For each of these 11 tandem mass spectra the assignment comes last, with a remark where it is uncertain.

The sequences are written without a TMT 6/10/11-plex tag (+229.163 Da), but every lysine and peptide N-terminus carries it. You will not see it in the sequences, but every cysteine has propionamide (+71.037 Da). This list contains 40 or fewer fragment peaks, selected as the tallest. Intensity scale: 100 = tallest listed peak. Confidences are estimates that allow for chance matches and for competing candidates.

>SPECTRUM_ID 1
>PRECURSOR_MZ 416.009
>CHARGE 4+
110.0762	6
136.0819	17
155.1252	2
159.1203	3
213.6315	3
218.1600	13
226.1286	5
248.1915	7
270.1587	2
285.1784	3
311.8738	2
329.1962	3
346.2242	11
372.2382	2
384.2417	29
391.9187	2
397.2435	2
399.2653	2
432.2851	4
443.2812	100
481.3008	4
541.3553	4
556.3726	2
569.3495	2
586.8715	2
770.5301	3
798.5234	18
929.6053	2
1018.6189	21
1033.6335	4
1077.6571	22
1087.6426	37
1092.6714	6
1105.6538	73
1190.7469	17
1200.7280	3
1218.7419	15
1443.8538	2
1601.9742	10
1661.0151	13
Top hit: unassigned
Observed mass: 1660.007 Da

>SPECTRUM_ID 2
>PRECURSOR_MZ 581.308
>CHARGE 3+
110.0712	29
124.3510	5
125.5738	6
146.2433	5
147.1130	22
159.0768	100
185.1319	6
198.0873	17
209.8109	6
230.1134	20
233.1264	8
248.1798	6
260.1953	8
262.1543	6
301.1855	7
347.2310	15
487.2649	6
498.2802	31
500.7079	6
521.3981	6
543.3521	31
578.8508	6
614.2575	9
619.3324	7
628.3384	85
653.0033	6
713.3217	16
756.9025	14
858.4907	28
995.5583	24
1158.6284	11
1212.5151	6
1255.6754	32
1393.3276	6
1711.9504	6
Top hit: unidentified
Observed mass: 1740.902 Da

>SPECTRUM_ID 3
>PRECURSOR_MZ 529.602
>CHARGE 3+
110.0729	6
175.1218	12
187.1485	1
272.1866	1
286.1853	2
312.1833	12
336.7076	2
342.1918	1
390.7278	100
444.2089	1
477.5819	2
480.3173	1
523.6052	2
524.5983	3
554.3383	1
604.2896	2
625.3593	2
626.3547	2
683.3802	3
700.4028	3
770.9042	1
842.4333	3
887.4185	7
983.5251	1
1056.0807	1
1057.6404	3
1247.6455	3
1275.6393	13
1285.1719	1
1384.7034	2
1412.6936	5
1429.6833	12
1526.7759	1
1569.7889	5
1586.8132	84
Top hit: GQREPGEYEHR
How sure: 65%
Lower-ranked matches: none
Observed mass: 1585.784 Da
Annotated peaks:
- 110.0729: imm(H)
- 175.1218: y1
- 286.1853: b3^2+
- 312.1833: y2
- 342.1918: b4-17^2+
- 444.2089: y7^2+
- 523.6052: precursor-18^3+
- 554.3383: b3-17
- 604.2896: y4
- 683.3802: b4-17
- 700.4028: b4
- 887.4185: y7
- 983.5251: b7
- 1247.6455: a9
- 1275.6393: b9
- 1384.7034: a10
- 1412.6936: b10
- 1586.8132: precursor

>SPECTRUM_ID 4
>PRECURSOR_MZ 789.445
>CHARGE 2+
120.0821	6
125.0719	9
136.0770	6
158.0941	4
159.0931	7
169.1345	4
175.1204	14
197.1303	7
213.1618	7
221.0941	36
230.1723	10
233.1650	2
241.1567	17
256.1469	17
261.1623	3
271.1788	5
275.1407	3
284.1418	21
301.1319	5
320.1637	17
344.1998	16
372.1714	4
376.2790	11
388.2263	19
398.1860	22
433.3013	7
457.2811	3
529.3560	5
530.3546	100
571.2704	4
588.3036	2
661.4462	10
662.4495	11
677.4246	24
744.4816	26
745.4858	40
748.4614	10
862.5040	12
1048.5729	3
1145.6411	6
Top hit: no peptide assigned
Observed mass: 1576.875 Da

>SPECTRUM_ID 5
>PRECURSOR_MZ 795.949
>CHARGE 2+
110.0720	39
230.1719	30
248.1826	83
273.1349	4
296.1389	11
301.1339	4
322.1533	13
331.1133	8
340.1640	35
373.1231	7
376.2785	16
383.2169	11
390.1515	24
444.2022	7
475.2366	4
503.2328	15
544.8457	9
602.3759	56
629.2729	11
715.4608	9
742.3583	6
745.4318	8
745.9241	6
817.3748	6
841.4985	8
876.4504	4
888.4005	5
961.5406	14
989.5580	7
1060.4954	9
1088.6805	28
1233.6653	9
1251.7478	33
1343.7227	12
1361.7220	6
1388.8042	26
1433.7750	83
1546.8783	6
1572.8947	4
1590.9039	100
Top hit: not identified
Observed mass: 1589.883 Da

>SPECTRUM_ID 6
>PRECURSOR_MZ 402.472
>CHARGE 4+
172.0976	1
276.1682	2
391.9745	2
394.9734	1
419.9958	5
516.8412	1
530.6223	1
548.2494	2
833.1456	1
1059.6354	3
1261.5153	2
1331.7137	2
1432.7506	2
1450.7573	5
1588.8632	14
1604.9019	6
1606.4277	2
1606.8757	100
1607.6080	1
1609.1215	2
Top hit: no confident match
Observed mass: 1605.859 Da

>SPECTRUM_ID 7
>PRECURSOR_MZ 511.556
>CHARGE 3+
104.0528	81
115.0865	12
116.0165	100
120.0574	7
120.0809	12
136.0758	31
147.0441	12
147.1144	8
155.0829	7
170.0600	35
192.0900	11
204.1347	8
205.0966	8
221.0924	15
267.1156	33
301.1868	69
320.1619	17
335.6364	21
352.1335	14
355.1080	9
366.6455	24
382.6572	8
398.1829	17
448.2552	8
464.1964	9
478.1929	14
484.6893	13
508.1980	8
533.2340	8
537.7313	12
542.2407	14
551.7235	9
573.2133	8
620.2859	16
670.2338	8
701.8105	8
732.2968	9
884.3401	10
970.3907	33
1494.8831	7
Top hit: unidentified
Observed mass: 1531.646 Da

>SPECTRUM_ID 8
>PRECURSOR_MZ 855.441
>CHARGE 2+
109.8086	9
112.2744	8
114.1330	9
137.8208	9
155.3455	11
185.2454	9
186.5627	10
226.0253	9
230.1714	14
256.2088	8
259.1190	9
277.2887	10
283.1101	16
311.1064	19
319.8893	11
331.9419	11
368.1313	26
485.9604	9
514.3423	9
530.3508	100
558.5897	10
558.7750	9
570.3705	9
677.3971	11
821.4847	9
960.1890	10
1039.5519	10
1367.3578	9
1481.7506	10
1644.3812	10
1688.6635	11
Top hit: no confident match
Observed mass: 1708.867 Da

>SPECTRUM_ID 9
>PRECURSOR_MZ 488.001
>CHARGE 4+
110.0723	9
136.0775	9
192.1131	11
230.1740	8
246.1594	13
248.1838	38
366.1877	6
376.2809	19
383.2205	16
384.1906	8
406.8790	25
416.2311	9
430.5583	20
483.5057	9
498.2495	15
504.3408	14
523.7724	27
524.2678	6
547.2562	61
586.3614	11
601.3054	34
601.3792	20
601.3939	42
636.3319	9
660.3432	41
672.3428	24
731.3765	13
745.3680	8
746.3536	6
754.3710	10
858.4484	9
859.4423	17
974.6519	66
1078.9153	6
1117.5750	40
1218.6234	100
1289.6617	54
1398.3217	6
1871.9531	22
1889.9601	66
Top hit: unidentified
Observed mass: 1947.975 Da

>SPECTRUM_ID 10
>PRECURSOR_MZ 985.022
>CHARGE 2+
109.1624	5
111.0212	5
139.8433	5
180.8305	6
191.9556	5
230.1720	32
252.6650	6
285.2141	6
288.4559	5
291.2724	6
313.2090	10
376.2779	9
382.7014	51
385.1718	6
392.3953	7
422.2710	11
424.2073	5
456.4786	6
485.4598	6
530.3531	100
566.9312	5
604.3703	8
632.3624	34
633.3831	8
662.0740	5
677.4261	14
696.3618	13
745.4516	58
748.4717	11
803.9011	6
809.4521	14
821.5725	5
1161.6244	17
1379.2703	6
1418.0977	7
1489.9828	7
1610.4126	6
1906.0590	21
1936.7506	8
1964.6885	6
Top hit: not identified
Observed mass: 1968.029 Da

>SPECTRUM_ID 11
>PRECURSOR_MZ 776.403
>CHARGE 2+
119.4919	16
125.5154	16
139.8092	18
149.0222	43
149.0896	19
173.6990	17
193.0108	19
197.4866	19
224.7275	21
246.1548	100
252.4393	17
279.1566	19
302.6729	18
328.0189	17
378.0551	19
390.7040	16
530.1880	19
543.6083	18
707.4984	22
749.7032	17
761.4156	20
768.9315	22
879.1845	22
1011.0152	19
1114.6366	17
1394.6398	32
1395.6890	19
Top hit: unknown
Observed mass: 1550.791 Da

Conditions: Source species: Mus musculus. Digest: trypsin. MS/MS acquired on LTQ Orbitrap Velos. Fragment peaks have been charge-reduced to 1+ wherever their charge could be determined.